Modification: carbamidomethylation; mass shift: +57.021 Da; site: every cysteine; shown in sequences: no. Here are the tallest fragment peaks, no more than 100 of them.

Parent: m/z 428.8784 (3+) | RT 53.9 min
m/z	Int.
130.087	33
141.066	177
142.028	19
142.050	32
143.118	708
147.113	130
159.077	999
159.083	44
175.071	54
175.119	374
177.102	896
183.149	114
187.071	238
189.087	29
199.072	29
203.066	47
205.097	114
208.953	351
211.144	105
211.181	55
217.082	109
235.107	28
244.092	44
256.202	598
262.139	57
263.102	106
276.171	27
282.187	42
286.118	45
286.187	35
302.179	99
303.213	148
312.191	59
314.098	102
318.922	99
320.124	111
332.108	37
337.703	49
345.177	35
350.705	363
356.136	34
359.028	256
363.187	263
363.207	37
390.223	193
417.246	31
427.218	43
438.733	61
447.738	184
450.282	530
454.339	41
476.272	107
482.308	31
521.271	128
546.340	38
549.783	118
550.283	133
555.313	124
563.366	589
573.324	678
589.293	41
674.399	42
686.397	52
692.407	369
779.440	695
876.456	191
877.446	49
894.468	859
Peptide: DAGFDSEIFKR (confidence 0.99)
Modified residues: none; Matched intensity: 62%; Bonds covered: 9 of 10; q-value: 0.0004; Protein: Myomesin-3 (Myom3, A2ABU4); Species: Mus musculus; Observed mass: 1283.613 Da
Annotated peaks:
175.119  y1
303.213  y2
450.282  y3
563.366  y4
282.187  y4^2
692.407  y5
779.440  y6
390.223  y6^2
894.468  y7
447.738  y7^2
521.271  y8^2
549.783  y9^2
187.071  b2
244.092  b3
286.187  y2-NH3
546.340  y4-NH3
674.399  y5-H2O
337.703  y5-H2O^2
876.456  y7-H2O
877.446  y7-NH3
438.733  y7-H2O^2
159.077  a2
175.071  int DS-CO
177.102  int GF-CO
189.087  int SE-CO
199.072  int SE-H2O
203.066  int DS
205.097  int GF
217.082  int SE
235.107  int FD-CO
263.102  int FD
276.171  int FK
314.098  int DSE-H2O
320.124  int GFD
332.108  int DSE
550.283  y9^2 isotope

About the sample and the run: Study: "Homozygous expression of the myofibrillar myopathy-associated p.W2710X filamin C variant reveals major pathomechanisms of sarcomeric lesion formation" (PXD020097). Taxon: Mus musculus. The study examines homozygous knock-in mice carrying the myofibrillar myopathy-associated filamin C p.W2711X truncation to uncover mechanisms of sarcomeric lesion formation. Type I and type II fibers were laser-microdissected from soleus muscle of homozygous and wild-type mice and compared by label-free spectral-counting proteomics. Conditions of this sample: material: soleus muscle fiber sarcoplasm, laser-microdissected; extract: tryptic digest. The peptides result from digestion with trypsin. The spectra were recorded on Q Exactive.